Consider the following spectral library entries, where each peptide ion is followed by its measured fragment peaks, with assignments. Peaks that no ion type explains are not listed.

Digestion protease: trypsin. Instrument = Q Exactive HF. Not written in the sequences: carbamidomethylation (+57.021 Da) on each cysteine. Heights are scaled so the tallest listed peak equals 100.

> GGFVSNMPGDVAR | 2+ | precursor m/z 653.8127
1045.507 8.8 [y10], 946.440 81.0 [y9], 929.415 2.3 [y9-NH3]
859.408 29.8 [y8], 745.364 25.1 [y7], 693.305 5.1 [b7]
614.325 100.0 [y6], 448.221 2.1 [b5], 361.189 5.2 [b4]
345.224 17.7 [y3], 333.192 13.7 [a4], 307.666 1.7 [y6^2+]
301.152 5.8 [VSN internal], 262.118 51.9 [b3], 247.145 1.6 [FV internal]
246.157 6.2 [y2], 234.124 2.1 [a3], 219.149 9.7 [FV-CO internal]
205.099 2.1 [GF internal], 202.083 4.4 [SN internal], 187.109 2.6 [VS internal]
175.119 15.1 [y1], 171.113 2.8 [VA internal], 169.099 1.9 [VS-H2O internal]
143.118 2.8 [VA-CO internal], 120.081 66.6 [imm F], 104.054 1.8 [imm M]
Match probability: 99%

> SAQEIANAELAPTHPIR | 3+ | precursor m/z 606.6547
1033.575 16.2 [y9], 904.535 27.7 [y8], 821.422 2.0 [y15-H2O^2+]
791.451 47.9 [y7], 774.414 10.4 [y7-NH3], 720.414 100.0 [y6]
703.398 2.2 [y6-NH3], 623.356 6.5 [y5], 600.295 2.2 [b6]
583.268 2.8 [b6-NH3], 582.281 2.6 [b6-H2O], 529.256 5.8 [b5]
522.310 9.9 [y4], 517.290 2.4 [y9^2+], 512.237 5.7 [b5-NH3]
511.249 4.5 [b5-H2O], 508.285 2.4 [y9-H2O^2+], 452.771 2.3 [y8^2+]
416.175 2.9 [b4], 398.164 2.9 [b4-H2O], 396.227 7.2 [y7^2+]
386.167 17.3 [ANAE internal], 385.255 27.7 [y3], 360.710 19.0 [y6^2+]
315.129 7.8 [NAE internal], 287.133 2.8 [b3], 261.659 2.8 [y4^2+]
200.102 8.6 [AQ internal], 199.107 10.0 [PT internal], 186.088 5.9 [AN internal]
185.128 2.5 [IA internal], 175.119 11.1 [y1]
Match probability: 99%

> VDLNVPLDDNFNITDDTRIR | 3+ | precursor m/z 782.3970
1123.559 1.9 [y19^2+], 1066.040 2.8 [y18^2+], 1009.501 8.6 [y17^2+]
952.479 9.2 [y16^2+], 902.946 100.0 [y15^2+], 894.434 9.9 [y15-NH3^2+]
893.940 5.0 [y15-H2O^2+], 876.452 1.7 [y7], 859.425 2.1 [y7-NH3]
854.414 4.2 [y14^2+], 797.876 4.4 [y13^2+], 740.364 11.7 [y12^2+]
682.850 13.0 [y11^2+], 674.334 1.4 [y11-NH3^2+], 660.380 5.3 [y5]
545.353 9.1 [y4], 541.300 5.8 [b5], 524.274 1.6 [b5-NH3]
513.305 3.3 [a5], 442.230 13.7 [b4], 425.201 2.1 [b4-NH3]
343.161 6.9 [DLN internal], 328.187 3.2 [b3], 327.202 2.0 [LNV internal]
326.170 1.3 [PLD internal], 311.171 2.8 [NVP internal], 273.179 1.2 [y4^2+]
229.118 2.0 [DL internal], 228.135 10.0 [LN internal], 215.103 5.4 [b2]
214.119 2.8 [NV internal], 211.144 1.2 [PL internal], 201.124 2.9 [DL-CO internal]
200.139 1.5 [LN-CO internal], 197.129 2.2 [VP internal], 187.107 2.3 [a2]
186.124 3.2 [NV-CO internal], 183.149 1.8 [PL-CO internal], 175.119 4.4 [y1]
169.133 2.5 [VP-CO internal]
Match probability: 99%

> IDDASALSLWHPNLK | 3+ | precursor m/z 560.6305
1265.689 9.9 [y11], 1178.658 12.8 [y10], 1107.623 28.6 [y9]
994.547 68.2 [y8], 977.530 5.2 [y8-NH3], 907.517 19.4 [y7]
794.433 36.2 [y6], 608.353 29.6 [y5], 554.313 14.2 [y9^2+]
524.257 11.3 [SLWH internal], 497.775 13.1 [y8^2+], 471.292 100.0 [y4]
454.265 10.9 [y7^2+], 389.129 9.4 [DDAS internal], 374.239 11.2 [y3]
359.189 11.1 [SALS internal], 345.142 12.9 [DASA internal], 344.146 21.6 [b3]
325.185 9.9 [PNL internal], 302.097 17.2 [DDA internal], 274.104 18.6 [DAS internal]
260.196 11.5 [y2], 256.094 19.4 [DAS-H2O internal], 229.119 45.5 [b2]
201.123 71.4 [a2], 159.091 22.0 [imm W], 147.113 32.9 [y1]
130.086 19.9 [y1-NH3], 129.102 42.3 [y1-H2O]
Match probability: 99%

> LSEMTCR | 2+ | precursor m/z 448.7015
783.309 16.5 [y6], 696.280 20.0 [y5], 678.270 4.3 [y5-H2O]
567.237 21.2 [y4], 436.199 12.7 [y3], 335.150 4.2 [y2]
330.165 1.6 [b3], 318.124 3.5 [y2-NH3], 312.156 4.7 [b3-H2O]
201.123 17.9 [b2], 183.113 7.9 [b2-H2O], 175.119 11.6 [y1]
173.129 23.9 [a2], 112.088 1.4 [imm R-NH3], 104.053 5.5 [imm M]
102.055 9.3 [imm E], 86.097 100.0 [imm L/I], 84.045 3.5 [imm E-H2O]
74.061 2.1 [imm T]
Match probability: 99%

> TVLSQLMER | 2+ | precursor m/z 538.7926
876.460 52.2 [y7], 763.377 30.7 [y6], 746.352 1.8 [y6-NH3]
676.345 8.0 [y5], 548.285 9.2 [y4], 435.201 6.6 [y3]
304.165 1.6 [y2], 216.098 1.6 [SQ internal], 201.123 61.3 [b2]
183.112 1.8 [b2-H2O], 175.118 15.1 [y1], 173.128 100.0 [a2]
104.053 9.4 [imm M], 102.055 10.3 [imm E], 101.071 10.1 [imm Q]
86.097 83.4 [imm L/I], 84.045 7.1 [imm E-H2O]
Match probability: 99%